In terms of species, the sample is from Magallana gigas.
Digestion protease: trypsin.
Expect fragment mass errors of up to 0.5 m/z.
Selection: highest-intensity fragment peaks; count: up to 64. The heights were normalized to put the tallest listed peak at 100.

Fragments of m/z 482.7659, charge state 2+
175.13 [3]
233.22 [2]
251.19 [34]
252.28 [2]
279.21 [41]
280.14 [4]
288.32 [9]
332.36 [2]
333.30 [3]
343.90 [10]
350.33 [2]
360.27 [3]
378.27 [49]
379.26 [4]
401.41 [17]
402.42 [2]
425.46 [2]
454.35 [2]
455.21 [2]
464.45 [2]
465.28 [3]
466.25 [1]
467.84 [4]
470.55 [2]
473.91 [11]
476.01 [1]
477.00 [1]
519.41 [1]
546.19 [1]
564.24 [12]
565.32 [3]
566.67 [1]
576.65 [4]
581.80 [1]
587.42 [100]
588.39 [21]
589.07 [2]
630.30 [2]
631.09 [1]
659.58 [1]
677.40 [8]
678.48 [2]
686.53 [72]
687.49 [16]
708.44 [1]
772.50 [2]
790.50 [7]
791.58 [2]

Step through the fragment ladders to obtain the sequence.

Neutral mass 963.517 Da (precursor m/z 482.7659, 2+).

In the y series, reading runs from the C-terminus and begins at water plus a proton (19.018):
y1 175.13: +156.11 = R
y2 288.32: +113.19 = L/I
y3 401.41: +113.09 = L/I
y4 587.42: +186.01 = W
y5 686.53: +99.11 = V
Intact peptide (MH+) less the final y ion: 277.99 = a gap (could be D + Y, or F + M, or M + M(+15.99), in either order)

Stepping through the b ions from the N-terminus, beginning from a proton (1.007):
b2 279.21: +278.20 = a gap (could be D + Y, or F + M, or M + M(+15.99), in either order)
b3 378.27: +99.06 = V
b4 564.24: +185.97 = W
b5 677.40: +113.16 = L/I
b6 790.50: +113.10 = L/I
MH+ - H2O - last b ion: 156.01 = R

From these steps alone: [gap 278.20]VWLLR. Mass does not tell L from I, so L stands for either.

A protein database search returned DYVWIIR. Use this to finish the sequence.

278.20 = DY (calculated 278.090)
Peptide mass: 963.518 Da (calculated).

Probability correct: 0.99
Ion assignments:
  587.42 y_4
  686.53 y_5
  378.27 b_3
  279.21 b_2
  251.19 a_2
  588.39 y_4 isotope
  401.41 y_3
  687.49 y_5 isotope
  564.24 b_4
  473.91 p-H2O++
  343.90 y_5++
  288.32 y_2
  677.40 b_5
  790.50 b_6
  379.26 b_3 isotope
  175.13 y_1
  360.27 b_3-H2O
  565.32 b_4 isotope
  402.42 y_3 isotope
  425.46 y_6++
  350.33 a_3
  678.48 b_5 isotope
  791.58 b_6 isotope